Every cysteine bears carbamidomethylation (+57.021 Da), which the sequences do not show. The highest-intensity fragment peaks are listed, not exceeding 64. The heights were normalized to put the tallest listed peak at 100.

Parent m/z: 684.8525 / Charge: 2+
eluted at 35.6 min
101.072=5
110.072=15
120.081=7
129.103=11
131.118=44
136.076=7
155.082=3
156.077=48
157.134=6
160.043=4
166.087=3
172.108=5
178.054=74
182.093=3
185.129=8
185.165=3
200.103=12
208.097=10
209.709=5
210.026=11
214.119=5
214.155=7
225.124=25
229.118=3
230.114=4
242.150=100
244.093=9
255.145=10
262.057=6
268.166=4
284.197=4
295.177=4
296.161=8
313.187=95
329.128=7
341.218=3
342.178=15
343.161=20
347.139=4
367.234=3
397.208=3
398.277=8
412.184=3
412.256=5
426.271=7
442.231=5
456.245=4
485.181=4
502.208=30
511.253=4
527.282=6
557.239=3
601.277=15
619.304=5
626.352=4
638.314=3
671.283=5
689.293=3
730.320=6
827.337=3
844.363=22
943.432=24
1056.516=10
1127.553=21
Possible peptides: {"IQAIVNEVCSVH": 0.99}
Backbone bonds with an ion: 10 of 11 | Measured neutral mass: 1367.690 Da | Stretches of unproven order: I1-Q2
Matched peaks: imm Q (101.072) | imm H (110.072) | y1 (156.077) | internal AI-28 (157.134) | internal QA-28 (172.108) | internal AI (185.129) | internal QA (200.103) | internal VN (214.119) | a2 (214.155) | b2-17 (225.124) | internal EV (229.118) | b2 (242.150) | internal NE (244.093) | y2 (255.145) | internal AIV (284.197) | b3-18 (295.177) | b3-17 (296.161) | b3 (313.187) | internal VCS-18 (329.128) | y3 (342.178) | internal VNE (343.161) | internal VCS (347.139) | a4 (398.277) | internal QAIV (412.256) | b4 (426.271) | internal VNEV (442.231) | internal IVNE (456.245) | y4 (502.208) | y5 (601.277) | y11-18^2 (619.304) | y6 (730.320) | y7-17 (827.337) | y7 (844.363) | y8 (943.432) | y9 (1056.516) | y10 (1127.553)

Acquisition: Organism: Macrostomum lignano. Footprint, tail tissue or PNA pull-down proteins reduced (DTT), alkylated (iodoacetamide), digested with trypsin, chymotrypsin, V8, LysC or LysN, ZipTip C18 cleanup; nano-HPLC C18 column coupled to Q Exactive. Experimental condition: strain: DV1; material: tail tissue; extract: deglycosylated. Digested with Lys-N. The mass spectrometer used was Q Exactive, with HCD as the fragmentation method.